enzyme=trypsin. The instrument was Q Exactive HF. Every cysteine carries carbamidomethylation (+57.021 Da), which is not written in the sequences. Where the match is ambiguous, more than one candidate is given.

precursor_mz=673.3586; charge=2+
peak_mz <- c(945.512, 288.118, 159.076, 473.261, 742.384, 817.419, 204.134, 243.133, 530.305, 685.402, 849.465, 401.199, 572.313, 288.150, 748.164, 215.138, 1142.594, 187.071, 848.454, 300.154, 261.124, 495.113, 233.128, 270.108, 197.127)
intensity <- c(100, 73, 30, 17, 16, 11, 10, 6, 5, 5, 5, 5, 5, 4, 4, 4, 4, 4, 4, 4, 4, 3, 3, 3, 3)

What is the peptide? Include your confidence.
1. TGQ[Deamidated]LPYLRPDGK: 0.99

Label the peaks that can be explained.
159.076 b2
187.071 GQ[Deamidated] internal
204.134 y2
215.138 Q[Deamidated]L-CO internal
233.128 PY-CO internal
243.133 Q[Deamidated]L internal
261.124 PY internal
270.108 b3-H2O
288.118 b3
300.154 GQ[Deamidated]L internal
401.199 b4
473.261 y8 2+
530.305 PYLR internal
572.313 y5
685.402 y6
742.384 PYLRPD internal
848.454 y7
945.512 y8
1142.594 b10

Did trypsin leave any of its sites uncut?
No missed sites.

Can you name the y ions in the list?
y2, y5, y6, y7 and y8.